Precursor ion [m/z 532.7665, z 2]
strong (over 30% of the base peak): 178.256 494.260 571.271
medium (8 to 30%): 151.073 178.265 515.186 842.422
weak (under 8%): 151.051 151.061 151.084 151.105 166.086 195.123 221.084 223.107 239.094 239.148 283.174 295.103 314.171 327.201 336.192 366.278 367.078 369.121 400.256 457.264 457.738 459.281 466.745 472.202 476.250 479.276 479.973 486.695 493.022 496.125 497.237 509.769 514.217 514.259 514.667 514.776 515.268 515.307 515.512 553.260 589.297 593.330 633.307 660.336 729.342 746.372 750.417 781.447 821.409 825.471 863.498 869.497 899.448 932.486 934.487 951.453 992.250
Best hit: AIGDDVGTLGF, 99%
Modifications: none
Elemental formula: C47H73N11O17
Theoretical neutral mass: 1063.5186 Da
Error: -0.1 ppm
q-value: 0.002
Taxon: Homo sapiens
Residues the ladder does not order: A1-D5, G7-T8
Fragment assignments:
* 166.086 = y1
* 223.107 = y2
* 336.192 = y3
* 472.202 = b5
* 476.250 = y5-H2O
* 494.260 = y5
* 553.260 = b6-H2O
* 571.271 = b6
* 593.330 = y6
* 729.342 = b8
* 842.422 = b9
* 899.448 = b10

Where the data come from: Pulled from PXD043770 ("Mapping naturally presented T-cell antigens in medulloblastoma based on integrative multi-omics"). The sample was sourced from Homo sapiens. Sample conditions: material: brain tumor tissue; clinical group: medulloblastoma; extract: HLA class I immunoprecipitation (W6/32). The workflow contained no protease digestion step. The fragmentation method was CID, and the measurements were made on Orbitrap Fusion Lumos.